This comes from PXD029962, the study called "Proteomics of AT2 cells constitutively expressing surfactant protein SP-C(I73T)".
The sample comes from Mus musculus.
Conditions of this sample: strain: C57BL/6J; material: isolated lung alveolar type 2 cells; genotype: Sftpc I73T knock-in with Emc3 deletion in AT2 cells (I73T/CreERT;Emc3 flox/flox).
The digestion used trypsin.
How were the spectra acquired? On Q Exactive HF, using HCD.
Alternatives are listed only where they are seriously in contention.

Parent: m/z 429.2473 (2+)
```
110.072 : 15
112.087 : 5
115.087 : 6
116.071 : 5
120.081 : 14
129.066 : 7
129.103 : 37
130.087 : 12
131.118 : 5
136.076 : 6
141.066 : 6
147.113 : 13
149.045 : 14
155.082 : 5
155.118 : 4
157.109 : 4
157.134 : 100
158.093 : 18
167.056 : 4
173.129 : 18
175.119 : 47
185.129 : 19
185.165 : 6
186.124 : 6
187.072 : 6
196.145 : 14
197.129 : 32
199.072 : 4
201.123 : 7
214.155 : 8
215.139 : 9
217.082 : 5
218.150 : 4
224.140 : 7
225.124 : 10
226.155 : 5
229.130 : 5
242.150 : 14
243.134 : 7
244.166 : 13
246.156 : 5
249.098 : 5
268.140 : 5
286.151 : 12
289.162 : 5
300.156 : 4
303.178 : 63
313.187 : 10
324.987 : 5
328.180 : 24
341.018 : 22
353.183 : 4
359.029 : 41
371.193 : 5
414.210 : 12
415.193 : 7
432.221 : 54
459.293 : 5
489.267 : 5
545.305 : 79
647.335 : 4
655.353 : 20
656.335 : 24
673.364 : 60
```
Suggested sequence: ALQLEGAR
Assignment confidence: firm
PTMs: none | Molecular formula: C36H64N12O12 | Theoretical neutral mass: 856.4767 Da | Bonds covered: 6 of 7 | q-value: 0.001 | From protein: Huntingtin-interacting protein 1-related protein (Hip1r, Q9JKY5)
Fragment assignments: y1 +R at 175.119 | y2 +A at 246.156 | y3 +G at 303.178 | y4 +E at 432.221 | y5 +L at 545.305 | y6 +Q at 673.364 | b2 +AL at 185.129 | b3 +Q at 313.187 | y1-H2O at 157.109 | y1-NH3 at 158.093 | y2-NH3 at 229.130 | y3-NH3 at 286.151 | y4-H2O at 414.210 | y4-NH3 at 415.193 | y6-H2O at 655.353 | y6-NH3 at 656.335 | y6-H2O(2+) at 328.180 | a2 at 157.134 | internal GA at 129.066 | internal EG at 187.072 | internal LQ-CO at 214.155 | internal LE-CO at 215.139 | internal LE-H2O at 225.124 | internal LQ at 242.150 | internal LE at 243.134 | internal LEG at 300.156 | internal QLE-H2O at 353.183 | internal QLE at 371.193 | Imm-R-NH3 at 112.087